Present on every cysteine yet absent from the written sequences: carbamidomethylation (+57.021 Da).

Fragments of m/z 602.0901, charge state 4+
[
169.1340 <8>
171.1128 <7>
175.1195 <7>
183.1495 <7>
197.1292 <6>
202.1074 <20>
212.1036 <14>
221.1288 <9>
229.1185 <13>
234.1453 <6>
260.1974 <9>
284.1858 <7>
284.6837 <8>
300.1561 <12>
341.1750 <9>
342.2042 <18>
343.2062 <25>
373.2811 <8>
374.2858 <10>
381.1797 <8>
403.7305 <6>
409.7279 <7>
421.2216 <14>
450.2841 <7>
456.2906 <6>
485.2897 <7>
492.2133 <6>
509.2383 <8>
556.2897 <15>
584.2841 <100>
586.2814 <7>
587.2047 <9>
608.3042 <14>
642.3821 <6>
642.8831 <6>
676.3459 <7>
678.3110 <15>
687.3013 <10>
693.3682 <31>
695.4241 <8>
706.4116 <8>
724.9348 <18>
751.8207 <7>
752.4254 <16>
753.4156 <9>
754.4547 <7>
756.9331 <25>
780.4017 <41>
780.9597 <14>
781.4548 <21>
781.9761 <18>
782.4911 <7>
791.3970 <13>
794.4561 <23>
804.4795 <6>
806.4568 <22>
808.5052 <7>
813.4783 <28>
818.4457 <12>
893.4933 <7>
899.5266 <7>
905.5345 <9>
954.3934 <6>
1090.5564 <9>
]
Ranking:
1. RYTYPVLTQLRPVPLVQM(ox)SK (almost certain, 99%)
Modified residues: oxidation on M18
Theoretical neutral mass: 2404.3301 Da
Explained intensity: 50%
Protein match: NAD(P)-binding domain-containing protein (Esi_0120_0054, D7FIH3)
Protein's organism: Ectocarpus siliculosus
Measured neutral mass: 2404.331 Da
Stretches of unproven order: R1-T3, L10-V13, P14-L15, S19-K20
Marked peaks: [(234.1453, "y2"), (381.1797, "y3"), (509.2383, "y4"), (608.3042, "y5"), (818.4457, "y7"), (409.7279, "y7++"), (642.3821, "y11++"), (706.4116, "y12++"), (756.9331, "y13++"), (813.4783, "y14++"), (421.2216, "b3"), (584.2841, "b4"), (341.1750, "b5++"), (780.4017, "b6"), (893.4933, "b7"), (794.4561, "b13++"), (899.5266, "b15++"), (492.2133, "y4-NH3"), (724.9348, "y13-CH4SO++"), (804.4795, "y14-H2O++"), (202.1074, "b3-H2O++"), (556.2897, "a4"), (169.1340, "internal PV-CO"), (197.1292, "internal PV"), (450.2841, "internal RPVP"), (642.8831, "y11++ isotope")]

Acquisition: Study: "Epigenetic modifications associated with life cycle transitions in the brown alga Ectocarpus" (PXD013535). The specimen is from Ectocarpus siliculosus. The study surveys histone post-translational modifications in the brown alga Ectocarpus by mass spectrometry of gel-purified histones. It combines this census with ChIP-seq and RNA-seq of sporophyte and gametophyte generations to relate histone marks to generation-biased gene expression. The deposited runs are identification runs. Experimental condition: strain: Ec32; material: histones from isolated nuclei; extract: acid-extracted histones, SDS-PAGE gel band, protease digest. Digest: trypsin. Run on Q Exactive HF-X, fragmented with HCD.